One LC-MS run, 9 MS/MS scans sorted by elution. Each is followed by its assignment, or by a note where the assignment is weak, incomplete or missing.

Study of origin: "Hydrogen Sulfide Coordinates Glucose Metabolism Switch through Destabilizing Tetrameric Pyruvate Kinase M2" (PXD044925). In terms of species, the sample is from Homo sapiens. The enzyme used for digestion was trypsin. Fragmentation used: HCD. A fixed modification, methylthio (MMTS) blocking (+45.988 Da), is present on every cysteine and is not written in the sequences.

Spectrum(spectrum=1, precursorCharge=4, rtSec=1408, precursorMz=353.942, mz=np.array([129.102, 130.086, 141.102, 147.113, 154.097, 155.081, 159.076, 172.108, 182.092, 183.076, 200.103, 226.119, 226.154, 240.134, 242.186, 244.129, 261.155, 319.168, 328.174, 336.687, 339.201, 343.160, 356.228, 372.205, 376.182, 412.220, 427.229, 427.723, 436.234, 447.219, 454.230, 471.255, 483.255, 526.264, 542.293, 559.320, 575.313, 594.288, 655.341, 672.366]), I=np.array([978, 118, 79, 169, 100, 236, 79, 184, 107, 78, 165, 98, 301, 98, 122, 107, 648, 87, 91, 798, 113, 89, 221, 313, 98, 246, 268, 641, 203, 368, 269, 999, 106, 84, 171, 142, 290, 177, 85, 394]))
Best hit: KLNDAQAPKADNK
P(correct): 99%
Modified residues: none; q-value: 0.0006; Species: Staphylococcus aureus
Annotated peaks:
129.102,y1-H2O
130.086,y1-NH3
147.113,y1
172.108,int. AQ-CO
200.103,int. AQ
226.154,int. PK
242.186,b2
244.129,y2-NH3
261.155,y2
328.174,y6-NH3++
336.687,y6++
339.201,b3-NH3
343.160,int. LND
356.228,b3
372.205,y7++
376.182,y3
412.220,int. PKAD
427.229,y8-H2O++
427.723,y8-NH3++
436.234,y8++
447.219,y4
454.230,b4-NH3
471.255,b4
526.264,int. PKADN
542.293,b5
575.313,y5
655.341,y6-NH3
672.366,y6

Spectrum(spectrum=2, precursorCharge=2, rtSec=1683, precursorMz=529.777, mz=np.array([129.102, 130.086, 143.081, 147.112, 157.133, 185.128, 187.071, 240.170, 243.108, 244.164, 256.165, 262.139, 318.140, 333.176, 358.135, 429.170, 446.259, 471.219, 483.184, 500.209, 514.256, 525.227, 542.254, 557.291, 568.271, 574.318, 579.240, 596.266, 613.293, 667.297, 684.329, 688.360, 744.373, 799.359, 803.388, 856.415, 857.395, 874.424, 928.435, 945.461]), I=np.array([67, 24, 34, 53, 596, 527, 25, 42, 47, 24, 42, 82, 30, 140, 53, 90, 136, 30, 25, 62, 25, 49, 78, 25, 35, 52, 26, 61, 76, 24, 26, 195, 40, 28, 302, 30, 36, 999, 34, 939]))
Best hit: LAAEEAADLR
P(correct): 75%
Other possibilities: none of these, 25%
Annotated peaks:
143.081,int. AA
157.133,a2
185.128,b2
187.071,int. AD
256.165,b3
803.388,y7
856.415,y8-H2O
857.395,y8-NH3
874.424,y8
928.435,y9-NH3
945.461,y9

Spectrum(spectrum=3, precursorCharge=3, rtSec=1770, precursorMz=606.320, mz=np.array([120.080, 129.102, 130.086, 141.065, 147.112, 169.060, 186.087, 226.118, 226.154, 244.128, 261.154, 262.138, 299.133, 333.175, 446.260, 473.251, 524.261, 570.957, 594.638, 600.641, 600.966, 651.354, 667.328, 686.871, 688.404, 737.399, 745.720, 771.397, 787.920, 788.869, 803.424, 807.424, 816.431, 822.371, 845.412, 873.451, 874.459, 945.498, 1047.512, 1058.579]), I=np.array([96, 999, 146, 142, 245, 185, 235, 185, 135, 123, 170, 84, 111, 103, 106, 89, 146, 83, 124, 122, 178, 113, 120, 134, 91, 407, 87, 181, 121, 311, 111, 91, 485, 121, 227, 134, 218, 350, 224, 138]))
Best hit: ANGTTADKIAADNKLADK
P(correct): 99%
Modified residues: none; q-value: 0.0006; Species: Staphylococcus aureus
Annotated peaks:
129.102,y1-H2O
130.086,y1-NH3
147.112,y1
169.060,b2-NH3
186.087,b2
244.128,y2-H2O
262.138,y2
333.175,y3
446.260,y4
473.251,y9++
600.641,precursor-NH3+++
651.354,y12++
686.871,y13++
688.404,y6
737.399,y14++
787.920,y15++
803.424,y7
807.424,y16-H2O++
816.431,y16++
873.451,y17++
874.459,y8
945.498,y9
1058.579,y10

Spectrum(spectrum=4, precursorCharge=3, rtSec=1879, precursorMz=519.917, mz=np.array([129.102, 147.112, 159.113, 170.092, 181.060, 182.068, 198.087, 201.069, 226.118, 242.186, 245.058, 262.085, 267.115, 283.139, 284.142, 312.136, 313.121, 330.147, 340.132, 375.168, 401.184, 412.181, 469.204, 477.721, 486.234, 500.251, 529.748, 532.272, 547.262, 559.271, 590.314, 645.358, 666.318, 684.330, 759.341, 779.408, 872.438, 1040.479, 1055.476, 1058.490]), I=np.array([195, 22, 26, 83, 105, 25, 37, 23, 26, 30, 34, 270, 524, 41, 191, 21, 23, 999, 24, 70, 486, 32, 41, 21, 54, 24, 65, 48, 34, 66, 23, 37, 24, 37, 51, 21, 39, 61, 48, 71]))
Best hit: REDVSGIASCVFTK
P(correct): 45%
Other possibilities: none of these, 55%
Annotated peaks:
129.102,y1-H2O
147.112,y1
401.184,b3
477.721,y9-NH3++
486.234,y9++
500.251,b4
529.748,y10++
1040.479,y10-H2O
1058.490,y10

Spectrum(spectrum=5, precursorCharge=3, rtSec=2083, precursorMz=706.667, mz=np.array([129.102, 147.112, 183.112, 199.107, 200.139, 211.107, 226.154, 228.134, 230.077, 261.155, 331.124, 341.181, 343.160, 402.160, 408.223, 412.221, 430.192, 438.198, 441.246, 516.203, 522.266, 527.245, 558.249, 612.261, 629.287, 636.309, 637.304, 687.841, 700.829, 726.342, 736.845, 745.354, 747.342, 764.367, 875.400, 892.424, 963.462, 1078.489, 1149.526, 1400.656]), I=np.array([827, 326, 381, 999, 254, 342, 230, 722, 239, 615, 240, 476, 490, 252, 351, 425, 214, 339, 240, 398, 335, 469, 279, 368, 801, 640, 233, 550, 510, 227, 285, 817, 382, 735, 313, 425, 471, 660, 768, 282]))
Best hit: unknown

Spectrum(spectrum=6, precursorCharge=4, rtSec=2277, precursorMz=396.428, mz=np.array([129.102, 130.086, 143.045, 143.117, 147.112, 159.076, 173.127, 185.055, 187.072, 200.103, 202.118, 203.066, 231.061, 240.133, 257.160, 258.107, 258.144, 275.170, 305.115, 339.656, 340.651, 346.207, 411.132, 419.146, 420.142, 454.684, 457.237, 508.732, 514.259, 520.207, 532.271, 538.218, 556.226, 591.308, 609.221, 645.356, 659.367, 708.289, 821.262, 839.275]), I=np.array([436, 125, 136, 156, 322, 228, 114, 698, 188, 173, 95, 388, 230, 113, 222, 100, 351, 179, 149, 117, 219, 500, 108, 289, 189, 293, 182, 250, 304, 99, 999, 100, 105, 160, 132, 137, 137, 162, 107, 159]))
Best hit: no peptide assigned

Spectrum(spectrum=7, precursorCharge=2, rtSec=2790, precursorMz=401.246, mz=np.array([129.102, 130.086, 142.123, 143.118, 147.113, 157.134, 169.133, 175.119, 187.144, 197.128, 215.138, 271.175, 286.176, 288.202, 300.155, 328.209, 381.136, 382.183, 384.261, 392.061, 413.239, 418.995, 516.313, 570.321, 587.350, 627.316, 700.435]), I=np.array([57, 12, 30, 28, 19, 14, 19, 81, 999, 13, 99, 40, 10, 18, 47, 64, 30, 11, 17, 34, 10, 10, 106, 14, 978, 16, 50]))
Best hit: TIADIIR
P(correct): 40%
Other possibilities: TLADLIR, 40%; none of these, 20%
The I/L forms fit the peaks equally well.
Annotated peaks (best match):
175.119,y1
187.144,a2
197.128,b2-H2O
215.138,b2
271.175,y2-NH3
286.176,b3
288.202,y2
300.155,int. IAD
384.261,y3-NH3
413.239,int. IADI
516.313,y4
570.321,y5-NH3
587.350,y5
700.435,y6

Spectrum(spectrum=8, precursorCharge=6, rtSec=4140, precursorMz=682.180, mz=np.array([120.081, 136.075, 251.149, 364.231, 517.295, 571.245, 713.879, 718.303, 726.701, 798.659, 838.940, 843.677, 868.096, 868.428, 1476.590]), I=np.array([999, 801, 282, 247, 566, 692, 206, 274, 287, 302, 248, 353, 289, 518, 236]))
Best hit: EQQNAFYEILHLPNLTEEQRNGFIQSLKDDPSVSK
P(correct): 60%
Other possibilities: none of these, 40%
Annotated peaks:
120.081,Imm-F
136.075,Imm-Y
251.149,int. LH
517.295,y5
571.245,b5
718.303,b6
868.096,y23+++
868.428,y23+++ isotope

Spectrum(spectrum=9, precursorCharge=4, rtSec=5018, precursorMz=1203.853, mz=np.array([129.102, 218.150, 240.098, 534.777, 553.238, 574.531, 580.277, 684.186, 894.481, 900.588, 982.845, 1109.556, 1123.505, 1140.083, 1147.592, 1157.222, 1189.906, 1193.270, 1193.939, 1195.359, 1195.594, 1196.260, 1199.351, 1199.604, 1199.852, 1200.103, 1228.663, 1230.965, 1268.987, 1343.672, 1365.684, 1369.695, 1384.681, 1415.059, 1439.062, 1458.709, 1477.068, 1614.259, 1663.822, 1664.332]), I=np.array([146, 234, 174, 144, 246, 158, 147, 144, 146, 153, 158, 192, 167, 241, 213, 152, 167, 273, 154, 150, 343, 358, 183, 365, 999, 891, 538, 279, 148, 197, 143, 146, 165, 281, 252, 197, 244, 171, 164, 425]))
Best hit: no reliable match